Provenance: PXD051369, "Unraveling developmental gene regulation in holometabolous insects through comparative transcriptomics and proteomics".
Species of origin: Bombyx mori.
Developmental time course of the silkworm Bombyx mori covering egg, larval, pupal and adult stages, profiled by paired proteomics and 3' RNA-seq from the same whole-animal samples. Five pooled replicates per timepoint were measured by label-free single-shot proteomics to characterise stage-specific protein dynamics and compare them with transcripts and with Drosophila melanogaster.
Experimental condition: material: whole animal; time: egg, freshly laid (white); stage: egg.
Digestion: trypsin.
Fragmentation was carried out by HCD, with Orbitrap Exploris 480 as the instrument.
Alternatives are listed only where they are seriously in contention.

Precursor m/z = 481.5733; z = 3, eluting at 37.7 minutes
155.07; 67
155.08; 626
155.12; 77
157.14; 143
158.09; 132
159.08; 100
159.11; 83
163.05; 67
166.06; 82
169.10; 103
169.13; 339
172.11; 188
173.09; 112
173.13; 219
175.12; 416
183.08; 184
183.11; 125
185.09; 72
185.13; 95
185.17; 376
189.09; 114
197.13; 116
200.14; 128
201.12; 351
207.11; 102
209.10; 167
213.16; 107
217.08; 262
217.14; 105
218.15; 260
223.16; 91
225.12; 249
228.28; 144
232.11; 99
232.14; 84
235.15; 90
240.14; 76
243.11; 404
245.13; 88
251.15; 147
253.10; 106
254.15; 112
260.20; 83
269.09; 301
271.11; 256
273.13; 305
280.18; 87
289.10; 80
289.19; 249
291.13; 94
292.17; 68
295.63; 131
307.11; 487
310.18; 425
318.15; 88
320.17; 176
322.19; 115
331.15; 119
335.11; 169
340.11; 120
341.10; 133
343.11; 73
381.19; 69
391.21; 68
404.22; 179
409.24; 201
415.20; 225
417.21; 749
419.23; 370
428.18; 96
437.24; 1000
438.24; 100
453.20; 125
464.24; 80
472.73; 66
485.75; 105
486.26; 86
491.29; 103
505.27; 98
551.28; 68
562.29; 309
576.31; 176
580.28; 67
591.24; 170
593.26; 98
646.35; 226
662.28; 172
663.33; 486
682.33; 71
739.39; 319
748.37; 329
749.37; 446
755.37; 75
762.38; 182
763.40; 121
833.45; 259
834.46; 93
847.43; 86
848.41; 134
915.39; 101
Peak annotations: 218.15 y2+ +AK | 289.19 y3+ +A | 404.22 y4+ +D | 505.27 y5+ +T | 562.29 y6+ +G | 663.33 y7+ +T | 762.38 y8+ +V | 833.45 y9+ +A | 417.21 y9++ | 485.75 y10++ +H | 200.14 y2-H2O+ | 201.12 y2-NH3+ | 183.08 b2-NH3+ | 343.11 b3-NH3+ | 593.26 b5-NH3+ | 172.11 a2+ | 322.19 int. IHA
Peptide matches:
- QAC[+57.0215]IHAVTGTDAAK: 90%
Modifications: carbamidomethylation on C3
Elemental formula: C59H99N19O21S
Calculated monoisotopic mass: 1441.6984 Da
Backbone bonds with an ion: 9 of 13
Residues the ladder does not order: Q1-I4, A13-K14